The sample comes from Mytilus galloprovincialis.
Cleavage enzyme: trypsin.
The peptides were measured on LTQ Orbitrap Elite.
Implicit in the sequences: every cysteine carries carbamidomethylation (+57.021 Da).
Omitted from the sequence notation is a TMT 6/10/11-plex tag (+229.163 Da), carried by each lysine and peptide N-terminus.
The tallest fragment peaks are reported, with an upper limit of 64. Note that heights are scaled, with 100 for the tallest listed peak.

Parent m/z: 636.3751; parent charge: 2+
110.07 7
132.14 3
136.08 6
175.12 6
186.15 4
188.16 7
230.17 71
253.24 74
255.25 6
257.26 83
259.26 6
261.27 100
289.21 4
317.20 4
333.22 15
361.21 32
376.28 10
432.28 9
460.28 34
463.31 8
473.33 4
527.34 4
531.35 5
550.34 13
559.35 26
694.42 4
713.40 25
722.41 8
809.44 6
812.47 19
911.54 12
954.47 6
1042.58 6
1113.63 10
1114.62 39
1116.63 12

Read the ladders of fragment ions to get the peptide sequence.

The neutral mass of the precursor (m/z 636.3751, 2+) is 1270.736 Da.

y series, C-terminal end first, starting from the mass of water plus a proton (19.018):
y1 376.28: +357.26 = K(+229.16)
y2 463.31: +87.03 = S
y3 550.34: +87.03 = S
y4 713.40: +163.06 = Y
y5 812.47: +99.07 = V
y6 911.54: +99.07 = V
What remains between the final y ion and the whole peptide (MH+)? 360.20 = M with the terminal +229.16

The b ladder begins at 1.007 (a proton) and is read from the N-terminus:
b1 361.21: +360.20 = M with the terminal +229.16
b2 460.28: +99.07 = V
b3 559.35: +99.07 = V
b4 722.41: +163.06 = Y
b5 809.44: +87.03 = S
Difference between MH+ less water and the last b ion: 444.29 = a gap, perhaps K(+229.16) + S

The matched peptide is MVVYSSK, calculated mass 1270.736 Da.

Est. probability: 99%
Assigned peaks:
136.08 → Imm-Y
230.17 → cleaved tag
333.22 → a1
361.21 → b1
376.28 → y1
432.28 → a2
460.28 → b2
463.31 → y2
531.35 → a3
550.34 → y3
559.35 → b3
694.42 → a4
713.40 → y4
722.41 → b4
809.44 → b5
812.47 → y5
911.54 → y6